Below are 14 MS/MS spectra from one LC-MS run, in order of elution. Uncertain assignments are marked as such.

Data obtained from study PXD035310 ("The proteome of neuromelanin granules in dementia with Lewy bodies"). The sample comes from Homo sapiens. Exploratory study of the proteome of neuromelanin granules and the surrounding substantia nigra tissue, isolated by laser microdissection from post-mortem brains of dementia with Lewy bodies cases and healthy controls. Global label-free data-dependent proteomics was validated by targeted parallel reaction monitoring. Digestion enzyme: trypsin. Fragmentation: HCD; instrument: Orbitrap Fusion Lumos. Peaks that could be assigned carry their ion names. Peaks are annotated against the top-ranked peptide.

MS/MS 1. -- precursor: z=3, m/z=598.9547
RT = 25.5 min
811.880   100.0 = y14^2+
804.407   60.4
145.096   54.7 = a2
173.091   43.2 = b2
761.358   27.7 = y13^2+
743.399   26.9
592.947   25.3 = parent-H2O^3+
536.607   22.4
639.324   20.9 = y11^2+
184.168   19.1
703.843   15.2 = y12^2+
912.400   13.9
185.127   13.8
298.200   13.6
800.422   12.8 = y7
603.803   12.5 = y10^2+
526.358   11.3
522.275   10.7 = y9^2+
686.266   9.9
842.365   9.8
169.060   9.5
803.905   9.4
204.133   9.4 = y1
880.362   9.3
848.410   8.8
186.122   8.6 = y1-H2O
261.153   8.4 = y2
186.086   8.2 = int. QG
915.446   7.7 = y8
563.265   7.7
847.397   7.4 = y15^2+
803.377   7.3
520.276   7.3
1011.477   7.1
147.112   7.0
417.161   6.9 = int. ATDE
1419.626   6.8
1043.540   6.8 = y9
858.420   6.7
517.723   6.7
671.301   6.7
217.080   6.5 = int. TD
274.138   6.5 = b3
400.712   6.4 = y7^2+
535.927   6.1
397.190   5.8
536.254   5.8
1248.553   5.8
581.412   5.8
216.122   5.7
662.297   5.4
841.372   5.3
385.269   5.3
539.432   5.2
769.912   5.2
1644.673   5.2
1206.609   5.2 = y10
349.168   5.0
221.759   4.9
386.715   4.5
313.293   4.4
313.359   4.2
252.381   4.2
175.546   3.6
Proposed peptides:
1. TATDEAYKDPSNLQGK[+57.0215], 40%
2. TATDEAYKD[+57.0215]PSNLQGK, 15%
3. TATDEAYK[+57.0215]DPSNLQGK, 10%
Same sequence; the site is what is uncertain.
Measured neutral mass: 1793.842 Da

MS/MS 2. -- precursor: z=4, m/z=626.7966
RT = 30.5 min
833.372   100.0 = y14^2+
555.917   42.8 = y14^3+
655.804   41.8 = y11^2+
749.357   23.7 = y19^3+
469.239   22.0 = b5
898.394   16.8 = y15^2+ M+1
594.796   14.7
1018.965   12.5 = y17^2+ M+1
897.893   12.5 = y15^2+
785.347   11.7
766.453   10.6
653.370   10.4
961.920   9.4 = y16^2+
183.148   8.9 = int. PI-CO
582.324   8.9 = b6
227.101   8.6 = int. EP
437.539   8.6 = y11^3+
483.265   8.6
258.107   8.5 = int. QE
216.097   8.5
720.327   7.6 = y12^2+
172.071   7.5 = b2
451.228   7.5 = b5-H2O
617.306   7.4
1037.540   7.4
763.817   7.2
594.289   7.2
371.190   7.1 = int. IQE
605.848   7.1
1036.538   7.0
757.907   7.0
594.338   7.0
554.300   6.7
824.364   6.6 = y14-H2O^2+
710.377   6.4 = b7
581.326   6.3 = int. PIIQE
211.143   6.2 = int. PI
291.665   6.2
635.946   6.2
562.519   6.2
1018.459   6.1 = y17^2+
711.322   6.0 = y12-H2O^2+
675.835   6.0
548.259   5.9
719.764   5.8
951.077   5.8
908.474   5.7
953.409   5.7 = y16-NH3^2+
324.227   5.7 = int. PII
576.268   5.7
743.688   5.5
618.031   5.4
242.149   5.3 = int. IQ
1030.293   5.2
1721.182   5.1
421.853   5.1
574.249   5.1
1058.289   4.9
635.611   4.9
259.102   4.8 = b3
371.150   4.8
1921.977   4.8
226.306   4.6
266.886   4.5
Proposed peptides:
1. [+57.0215]-GGSPIIQEPEEPSEHREESSPR, 30%
Measured neutral mass: 2503.157 Da

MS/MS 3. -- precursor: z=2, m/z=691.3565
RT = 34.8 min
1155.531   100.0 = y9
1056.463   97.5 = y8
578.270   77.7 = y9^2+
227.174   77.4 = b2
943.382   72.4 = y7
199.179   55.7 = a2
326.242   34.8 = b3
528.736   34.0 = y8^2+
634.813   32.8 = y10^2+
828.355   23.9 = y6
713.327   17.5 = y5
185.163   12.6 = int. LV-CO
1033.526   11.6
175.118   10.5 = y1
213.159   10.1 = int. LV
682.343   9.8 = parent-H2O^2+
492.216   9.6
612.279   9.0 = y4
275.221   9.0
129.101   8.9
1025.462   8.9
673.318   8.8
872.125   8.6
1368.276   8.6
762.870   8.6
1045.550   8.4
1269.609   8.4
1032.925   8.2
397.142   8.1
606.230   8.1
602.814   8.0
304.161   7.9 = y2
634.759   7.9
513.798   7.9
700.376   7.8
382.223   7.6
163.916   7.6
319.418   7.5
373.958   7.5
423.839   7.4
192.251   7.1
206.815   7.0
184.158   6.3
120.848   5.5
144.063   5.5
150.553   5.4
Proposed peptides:
1. ILVLDDTNH[+57.0215]ER, 70%
Measured neutral mass: 1380.698 Da

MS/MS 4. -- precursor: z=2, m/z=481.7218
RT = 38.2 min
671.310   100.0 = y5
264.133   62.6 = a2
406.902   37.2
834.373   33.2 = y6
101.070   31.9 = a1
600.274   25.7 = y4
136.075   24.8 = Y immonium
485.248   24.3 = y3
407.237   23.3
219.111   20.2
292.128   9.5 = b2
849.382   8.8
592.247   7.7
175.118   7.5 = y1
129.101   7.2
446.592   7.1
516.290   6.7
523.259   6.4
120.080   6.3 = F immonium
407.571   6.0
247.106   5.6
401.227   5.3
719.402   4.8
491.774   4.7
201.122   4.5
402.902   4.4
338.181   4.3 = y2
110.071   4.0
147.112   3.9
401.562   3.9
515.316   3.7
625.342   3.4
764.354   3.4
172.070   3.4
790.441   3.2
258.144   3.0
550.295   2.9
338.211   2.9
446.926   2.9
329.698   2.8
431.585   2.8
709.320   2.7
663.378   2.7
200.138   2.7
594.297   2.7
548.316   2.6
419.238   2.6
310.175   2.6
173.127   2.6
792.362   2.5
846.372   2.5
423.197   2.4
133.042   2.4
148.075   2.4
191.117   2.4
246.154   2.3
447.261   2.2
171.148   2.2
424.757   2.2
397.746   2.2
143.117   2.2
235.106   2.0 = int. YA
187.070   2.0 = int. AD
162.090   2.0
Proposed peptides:
1. [+57.0215]-AYADFYR, 85%
PTMs: carbamidomethylation on the N-terminus
Cleavages seen: 6 of 6
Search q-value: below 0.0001
Protein: Cytochrome c oxidase subunit 6C (COX6C, P09669)
Organism: Homo sapiens
Measured neutral mass: 961.429 Da
Stretches of unproven order: none

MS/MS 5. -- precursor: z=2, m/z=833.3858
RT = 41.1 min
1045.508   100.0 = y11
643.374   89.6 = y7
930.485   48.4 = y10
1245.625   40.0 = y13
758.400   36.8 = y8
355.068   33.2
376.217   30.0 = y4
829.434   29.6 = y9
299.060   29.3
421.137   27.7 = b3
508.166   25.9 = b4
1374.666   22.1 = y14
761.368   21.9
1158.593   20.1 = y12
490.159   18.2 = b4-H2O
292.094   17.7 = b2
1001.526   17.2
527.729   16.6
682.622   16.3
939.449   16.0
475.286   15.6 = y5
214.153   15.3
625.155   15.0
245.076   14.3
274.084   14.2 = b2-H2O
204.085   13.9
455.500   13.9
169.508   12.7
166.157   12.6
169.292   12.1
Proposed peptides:
1. [+57.0215]-M[+15.9949]SESLDTADPAVTGAK, 70%
Measured neutral mass: 1664.757 Da

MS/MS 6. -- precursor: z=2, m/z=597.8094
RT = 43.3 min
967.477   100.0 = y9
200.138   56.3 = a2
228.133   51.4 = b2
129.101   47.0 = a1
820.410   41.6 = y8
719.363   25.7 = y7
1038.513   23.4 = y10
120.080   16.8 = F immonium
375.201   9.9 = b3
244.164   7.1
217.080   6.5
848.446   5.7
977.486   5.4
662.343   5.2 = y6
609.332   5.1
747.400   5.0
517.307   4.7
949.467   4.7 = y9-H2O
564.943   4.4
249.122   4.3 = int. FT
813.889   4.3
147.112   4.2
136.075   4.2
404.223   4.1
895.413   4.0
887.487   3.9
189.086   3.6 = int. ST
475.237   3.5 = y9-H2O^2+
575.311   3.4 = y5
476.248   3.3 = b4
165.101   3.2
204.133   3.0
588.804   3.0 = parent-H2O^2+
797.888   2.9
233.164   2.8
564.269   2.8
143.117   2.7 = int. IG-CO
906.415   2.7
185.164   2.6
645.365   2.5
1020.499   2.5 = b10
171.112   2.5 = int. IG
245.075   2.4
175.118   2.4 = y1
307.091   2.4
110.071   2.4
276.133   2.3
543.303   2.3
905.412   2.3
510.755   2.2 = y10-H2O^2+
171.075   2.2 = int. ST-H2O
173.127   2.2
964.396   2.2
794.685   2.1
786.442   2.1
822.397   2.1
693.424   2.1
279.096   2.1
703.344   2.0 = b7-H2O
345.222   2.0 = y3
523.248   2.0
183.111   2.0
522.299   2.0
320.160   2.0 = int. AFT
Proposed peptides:
1. [+57.0215]-VAFTGSTEIGR, 85%
PTMs: carbamidomethylation on the N-terminus
Cleavages seen: 8 of 10
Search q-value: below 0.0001
Protein: Aldehyde dehydrogenase, mitochondrial (ALDH2, P05091)
Organism: Homo sapiens
Measured neutral mass: 1193.604 Da
Stretches of unproven order: T7-E8, I9-G10

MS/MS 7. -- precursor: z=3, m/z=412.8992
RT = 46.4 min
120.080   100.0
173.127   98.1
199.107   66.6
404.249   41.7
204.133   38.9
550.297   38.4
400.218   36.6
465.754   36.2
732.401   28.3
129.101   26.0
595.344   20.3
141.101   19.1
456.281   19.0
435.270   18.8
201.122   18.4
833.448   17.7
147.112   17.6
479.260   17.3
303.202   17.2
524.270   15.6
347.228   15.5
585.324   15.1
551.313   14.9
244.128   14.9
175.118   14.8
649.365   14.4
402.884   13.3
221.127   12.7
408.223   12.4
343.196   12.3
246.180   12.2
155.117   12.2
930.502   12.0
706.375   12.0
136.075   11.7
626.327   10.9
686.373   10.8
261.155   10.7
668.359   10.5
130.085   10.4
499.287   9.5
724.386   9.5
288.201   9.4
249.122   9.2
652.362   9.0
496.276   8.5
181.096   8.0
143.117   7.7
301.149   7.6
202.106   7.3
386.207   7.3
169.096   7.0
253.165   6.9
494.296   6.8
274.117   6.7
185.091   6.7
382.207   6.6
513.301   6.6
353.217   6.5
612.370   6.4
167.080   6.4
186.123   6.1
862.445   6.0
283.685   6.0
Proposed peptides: no peptide assigned
Measured neutral mass: 1235.676 Da

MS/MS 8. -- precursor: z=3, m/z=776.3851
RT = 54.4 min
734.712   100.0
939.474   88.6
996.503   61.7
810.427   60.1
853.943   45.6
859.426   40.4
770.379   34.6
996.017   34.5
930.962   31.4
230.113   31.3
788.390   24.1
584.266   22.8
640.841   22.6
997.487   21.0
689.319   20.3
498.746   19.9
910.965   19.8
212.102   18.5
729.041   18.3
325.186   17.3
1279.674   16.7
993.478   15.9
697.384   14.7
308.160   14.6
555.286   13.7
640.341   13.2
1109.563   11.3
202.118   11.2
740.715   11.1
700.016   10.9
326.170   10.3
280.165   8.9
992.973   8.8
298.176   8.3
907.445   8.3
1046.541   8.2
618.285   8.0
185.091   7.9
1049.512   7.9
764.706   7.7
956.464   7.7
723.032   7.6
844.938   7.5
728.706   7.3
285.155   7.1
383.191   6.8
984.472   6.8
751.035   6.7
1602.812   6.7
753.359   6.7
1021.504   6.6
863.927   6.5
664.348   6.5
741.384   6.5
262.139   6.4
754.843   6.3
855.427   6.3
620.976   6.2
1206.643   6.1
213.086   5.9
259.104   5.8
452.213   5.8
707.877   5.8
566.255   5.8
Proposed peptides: none found
Measured neutral mass: 2326.133 Da

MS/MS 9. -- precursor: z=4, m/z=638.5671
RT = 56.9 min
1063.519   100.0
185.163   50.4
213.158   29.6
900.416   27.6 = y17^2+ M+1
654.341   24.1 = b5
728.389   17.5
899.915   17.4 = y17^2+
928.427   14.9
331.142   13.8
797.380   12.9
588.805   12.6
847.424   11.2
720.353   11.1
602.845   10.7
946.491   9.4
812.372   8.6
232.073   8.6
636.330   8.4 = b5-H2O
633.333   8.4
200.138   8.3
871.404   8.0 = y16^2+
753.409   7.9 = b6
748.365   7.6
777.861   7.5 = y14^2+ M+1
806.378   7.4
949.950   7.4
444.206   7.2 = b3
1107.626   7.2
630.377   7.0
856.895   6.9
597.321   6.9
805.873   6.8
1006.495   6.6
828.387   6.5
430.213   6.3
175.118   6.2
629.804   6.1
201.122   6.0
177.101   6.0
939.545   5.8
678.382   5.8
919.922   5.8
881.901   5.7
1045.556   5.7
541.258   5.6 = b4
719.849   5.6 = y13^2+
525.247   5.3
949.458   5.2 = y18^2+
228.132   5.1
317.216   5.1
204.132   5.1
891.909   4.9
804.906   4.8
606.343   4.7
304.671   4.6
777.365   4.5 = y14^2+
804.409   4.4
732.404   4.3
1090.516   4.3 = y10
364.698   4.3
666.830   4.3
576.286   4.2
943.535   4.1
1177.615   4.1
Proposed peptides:
1. [+57.0215]-EKEPIVGSTDYGKDEDSAEALLK, 15%
2. EK[+57.0215]EPIVGSTDYGKDEDSAEALLK, 10%
3. E[+57.0215]KEPIVGSTDYGKDEDSAEALLK, 5%
4. EKE[+57.0215]PIVGSTDYGKDEDSAEALLK, 5%
Same sequence; the site is what is uncertain.
Measured neutral mass: 2550.239 Da

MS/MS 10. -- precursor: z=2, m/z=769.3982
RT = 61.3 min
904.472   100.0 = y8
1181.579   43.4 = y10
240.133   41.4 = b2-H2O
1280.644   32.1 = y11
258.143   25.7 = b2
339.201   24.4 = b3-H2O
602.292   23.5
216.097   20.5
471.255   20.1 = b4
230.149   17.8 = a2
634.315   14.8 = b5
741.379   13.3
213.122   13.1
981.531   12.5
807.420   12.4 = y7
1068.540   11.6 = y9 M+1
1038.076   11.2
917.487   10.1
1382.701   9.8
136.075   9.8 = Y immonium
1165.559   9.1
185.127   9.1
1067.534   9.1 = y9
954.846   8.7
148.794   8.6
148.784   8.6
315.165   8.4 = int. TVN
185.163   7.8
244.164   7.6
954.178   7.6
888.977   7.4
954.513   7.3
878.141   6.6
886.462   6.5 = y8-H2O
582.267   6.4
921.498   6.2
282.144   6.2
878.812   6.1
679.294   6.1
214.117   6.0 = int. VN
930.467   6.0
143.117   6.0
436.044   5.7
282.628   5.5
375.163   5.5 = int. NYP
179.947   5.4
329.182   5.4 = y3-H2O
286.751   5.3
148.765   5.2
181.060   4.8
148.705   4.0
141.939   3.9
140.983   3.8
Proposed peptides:
1. [+57.0215]-VTVNYPPYISEAK, 40%
Measured neutral mass: 1536.782 Da

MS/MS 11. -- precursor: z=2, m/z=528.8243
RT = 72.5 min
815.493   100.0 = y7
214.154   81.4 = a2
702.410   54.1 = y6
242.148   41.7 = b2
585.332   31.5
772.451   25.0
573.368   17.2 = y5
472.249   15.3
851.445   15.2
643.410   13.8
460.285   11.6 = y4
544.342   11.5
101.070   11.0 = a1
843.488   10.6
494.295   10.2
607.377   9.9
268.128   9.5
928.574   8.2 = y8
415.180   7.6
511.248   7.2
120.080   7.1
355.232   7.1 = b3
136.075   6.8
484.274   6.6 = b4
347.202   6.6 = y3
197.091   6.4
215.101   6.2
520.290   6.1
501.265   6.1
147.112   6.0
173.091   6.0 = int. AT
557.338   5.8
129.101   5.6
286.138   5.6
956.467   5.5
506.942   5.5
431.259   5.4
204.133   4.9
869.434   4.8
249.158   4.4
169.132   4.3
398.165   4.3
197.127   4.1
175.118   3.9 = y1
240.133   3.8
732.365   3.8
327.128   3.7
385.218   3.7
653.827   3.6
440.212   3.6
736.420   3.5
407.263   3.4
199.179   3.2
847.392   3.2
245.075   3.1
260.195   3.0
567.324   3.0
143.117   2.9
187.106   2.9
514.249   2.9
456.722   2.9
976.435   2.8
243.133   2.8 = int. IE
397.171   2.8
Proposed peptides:
1. [+57.0215]-ALIEILATR, 85%
PTMs: carbamidomethylation on the N-terminus
Cleavages seen: 7 of 8
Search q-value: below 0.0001
Protein: Annexin A6 (ANXA6, P08133)
Organism: Homo sapiens
Measured neutral mass: 1055.634 Da
Stretches of unproven order: A7-T8

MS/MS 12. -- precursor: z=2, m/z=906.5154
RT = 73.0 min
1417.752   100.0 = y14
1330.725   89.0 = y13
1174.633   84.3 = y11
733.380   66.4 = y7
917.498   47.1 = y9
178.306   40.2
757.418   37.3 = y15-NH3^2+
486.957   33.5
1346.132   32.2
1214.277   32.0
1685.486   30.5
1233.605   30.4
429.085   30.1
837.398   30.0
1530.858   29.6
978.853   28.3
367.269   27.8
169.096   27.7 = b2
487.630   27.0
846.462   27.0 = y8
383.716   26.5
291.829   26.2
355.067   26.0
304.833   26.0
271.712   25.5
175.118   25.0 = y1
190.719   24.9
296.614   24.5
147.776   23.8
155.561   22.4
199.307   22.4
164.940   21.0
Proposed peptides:
1. APIISGVTK[+27.9949]AISSPTVSR, 90%
PTMs: formylation on K9
Cleavages seen: 8 of 17
Protein: Tubulin polymerization-promoting protein (TPPP, O94811)
Organism: Homo sapiens
Measured neutral mass: 1811.016 Da
Stretches of unproven order: A1-P2, G6-V7, T8-K9, S12-S17

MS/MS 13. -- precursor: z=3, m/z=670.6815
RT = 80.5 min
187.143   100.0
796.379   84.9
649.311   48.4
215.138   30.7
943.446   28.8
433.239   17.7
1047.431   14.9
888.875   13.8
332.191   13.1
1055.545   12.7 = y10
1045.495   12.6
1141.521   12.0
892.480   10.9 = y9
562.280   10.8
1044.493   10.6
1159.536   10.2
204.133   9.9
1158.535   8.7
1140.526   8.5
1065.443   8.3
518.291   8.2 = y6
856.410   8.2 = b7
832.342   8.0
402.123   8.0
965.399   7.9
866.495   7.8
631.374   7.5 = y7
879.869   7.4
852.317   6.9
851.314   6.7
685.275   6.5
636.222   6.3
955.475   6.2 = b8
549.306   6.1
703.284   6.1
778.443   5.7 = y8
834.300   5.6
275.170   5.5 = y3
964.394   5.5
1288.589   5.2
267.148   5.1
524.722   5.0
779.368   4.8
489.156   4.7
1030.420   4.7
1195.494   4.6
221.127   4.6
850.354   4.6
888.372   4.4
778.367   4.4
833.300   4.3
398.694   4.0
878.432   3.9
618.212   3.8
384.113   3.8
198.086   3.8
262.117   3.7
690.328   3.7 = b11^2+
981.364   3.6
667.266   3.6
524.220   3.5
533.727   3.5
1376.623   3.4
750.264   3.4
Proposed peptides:
1. [+57.0215]-AKDINQEVYNFLATAGAK, 30%
Measured neutral mass: 2009.023 Da

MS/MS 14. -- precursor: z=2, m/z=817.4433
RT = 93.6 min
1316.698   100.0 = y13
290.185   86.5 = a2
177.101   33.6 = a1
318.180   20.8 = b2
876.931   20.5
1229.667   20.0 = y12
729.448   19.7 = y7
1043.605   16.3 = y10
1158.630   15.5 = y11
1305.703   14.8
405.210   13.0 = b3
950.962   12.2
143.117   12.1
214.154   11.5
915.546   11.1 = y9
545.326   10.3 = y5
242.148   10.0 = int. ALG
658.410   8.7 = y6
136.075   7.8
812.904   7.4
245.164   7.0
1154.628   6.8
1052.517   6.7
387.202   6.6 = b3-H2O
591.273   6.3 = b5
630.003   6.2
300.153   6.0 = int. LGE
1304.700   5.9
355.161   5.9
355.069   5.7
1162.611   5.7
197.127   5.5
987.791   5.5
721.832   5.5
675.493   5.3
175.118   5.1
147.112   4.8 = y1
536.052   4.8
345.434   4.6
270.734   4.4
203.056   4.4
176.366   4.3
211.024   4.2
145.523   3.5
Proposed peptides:
1. [+57.0215]-FISADQSVALGELVK, 65%
Measured neutral mass: 1632.872 Da